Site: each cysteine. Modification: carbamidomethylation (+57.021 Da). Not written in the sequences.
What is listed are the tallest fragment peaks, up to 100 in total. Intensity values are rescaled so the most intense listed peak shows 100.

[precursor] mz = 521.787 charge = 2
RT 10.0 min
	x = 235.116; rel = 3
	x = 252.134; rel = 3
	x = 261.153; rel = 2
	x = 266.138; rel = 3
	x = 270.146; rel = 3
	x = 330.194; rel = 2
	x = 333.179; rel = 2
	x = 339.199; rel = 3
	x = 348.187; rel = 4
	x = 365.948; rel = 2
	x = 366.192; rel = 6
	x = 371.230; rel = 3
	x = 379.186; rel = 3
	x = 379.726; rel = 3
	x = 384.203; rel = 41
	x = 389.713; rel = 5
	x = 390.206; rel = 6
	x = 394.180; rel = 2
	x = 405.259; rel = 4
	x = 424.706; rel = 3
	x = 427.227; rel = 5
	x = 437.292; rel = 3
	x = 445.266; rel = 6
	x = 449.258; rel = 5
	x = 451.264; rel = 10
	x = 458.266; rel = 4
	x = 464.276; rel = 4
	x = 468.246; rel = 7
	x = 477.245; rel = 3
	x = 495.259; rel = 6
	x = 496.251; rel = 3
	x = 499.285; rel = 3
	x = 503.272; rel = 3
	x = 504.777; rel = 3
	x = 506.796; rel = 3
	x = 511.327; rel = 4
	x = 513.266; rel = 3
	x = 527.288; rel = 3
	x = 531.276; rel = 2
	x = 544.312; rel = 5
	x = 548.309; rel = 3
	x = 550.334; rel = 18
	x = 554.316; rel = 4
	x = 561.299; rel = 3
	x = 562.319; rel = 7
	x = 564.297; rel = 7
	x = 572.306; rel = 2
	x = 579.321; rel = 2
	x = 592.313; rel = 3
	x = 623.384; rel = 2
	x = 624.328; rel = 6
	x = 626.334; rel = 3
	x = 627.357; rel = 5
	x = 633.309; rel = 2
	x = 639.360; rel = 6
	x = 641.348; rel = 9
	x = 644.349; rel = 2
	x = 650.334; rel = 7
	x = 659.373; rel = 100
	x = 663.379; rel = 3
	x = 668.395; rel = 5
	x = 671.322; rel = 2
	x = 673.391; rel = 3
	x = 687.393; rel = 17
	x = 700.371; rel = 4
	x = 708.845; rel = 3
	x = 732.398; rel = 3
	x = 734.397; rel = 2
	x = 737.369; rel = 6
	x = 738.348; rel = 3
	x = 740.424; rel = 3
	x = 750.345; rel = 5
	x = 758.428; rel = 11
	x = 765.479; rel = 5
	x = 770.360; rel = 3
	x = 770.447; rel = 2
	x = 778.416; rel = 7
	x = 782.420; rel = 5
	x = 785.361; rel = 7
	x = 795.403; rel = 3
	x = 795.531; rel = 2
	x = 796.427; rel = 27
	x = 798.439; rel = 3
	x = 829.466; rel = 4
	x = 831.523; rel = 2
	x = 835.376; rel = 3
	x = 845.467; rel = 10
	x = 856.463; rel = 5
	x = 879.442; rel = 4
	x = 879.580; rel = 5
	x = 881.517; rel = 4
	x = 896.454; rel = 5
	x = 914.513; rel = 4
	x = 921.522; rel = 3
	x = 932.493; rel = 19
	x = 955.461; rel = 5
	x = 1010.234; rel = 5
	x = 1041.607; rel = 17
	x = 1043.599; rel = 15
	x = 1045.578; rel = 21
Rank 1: FVHPTLSNK
Estimated confidence: 99%
Competing matches: -
Modifications: none
Chemical formula: C48H75N13O13
Theoretical neutral mass: 1041.5607 Da
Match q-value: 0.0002
Measured neutral mass: 1041.559 Da
Order taken from the database: F1-V2, T5-L6
Annotation:
| m/z | ion |
|---|---|
| 261.153 | y2 |
| 330.194 | y6++ |
| 348.187 | y3 |
| 366.192 | b3-H2O |
| 384.203 | b3 |
| 389.713 | y7-H2O++ |
| 390.206 | y7-NH3++ |
| 513.266 | internal PTLSN |
| 544.312 | y5-H2O |
| 562.319 | y5 |
| 564.297 | b5-H2O |
| 659.373 | y6 |
| 778.416 | y7-H2O |
| 782.420 | b7 |
| 796.427 | y7 |
| 879.442 | b8-NH3 |
| 896.454 | b8 |

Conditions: Species: Mus musculus. Sample details: extract: BONCAT-labelled protein enrichment (DBCO beads). Proteolytic enzyme: trypsin. Instrument | timsTOF Pro.